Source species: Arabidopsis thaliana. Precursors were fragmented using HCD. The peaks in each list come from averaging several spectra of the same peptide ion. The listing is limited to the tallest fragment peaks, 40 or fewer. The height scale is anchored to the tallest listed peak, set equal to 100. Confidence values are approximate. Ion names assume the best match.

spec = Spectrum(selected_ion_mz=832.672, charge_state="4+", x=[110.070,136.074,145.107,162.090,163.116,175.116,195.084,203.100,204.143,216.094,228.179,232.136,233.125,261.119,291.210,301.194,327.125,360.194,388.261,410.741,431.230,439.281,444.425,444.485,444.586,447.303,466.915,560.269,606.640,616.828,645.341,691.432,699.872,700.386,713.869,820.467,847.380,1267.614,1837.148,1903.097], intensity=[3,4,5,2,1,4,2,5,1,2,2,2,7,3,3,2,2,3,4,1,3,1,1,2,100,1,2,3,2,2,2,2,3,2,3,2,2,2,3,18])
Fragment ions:
110.070,imm. H
136.074,imm. Y
145.107,cleaved tag
175.116,y1
204.143,a1
232.136,b1
360.194,b2
410.741,y5(2+)
431.230,b3
447.303,y2
560.269,b4
606.640,b14(3+)
616.828,b9(2+)
645.341,b10(2+)
691.432,y4
713.869,b11(2+)
820.467,y5
847.380,b7
1267.614,y9
Interpretation: [+144.1021]-SQAETGEIK[+144.1021]GHYLN[+0.9840]ATAGTC[+57.0215]EEMIK[+144.1021]R 0.99
Modifications: an iTRAQ 4-plex tag on the N-terminus, an iTRAQ 4-plex tag on K9, deamidation on N14, carbamidomethylation on C20 and an iTRAQ 4-plex tag on K25
Molecular formula: C132[13C]9H231N38[15N]3O47S2
Monoisotopic mass: 3326.6600 Da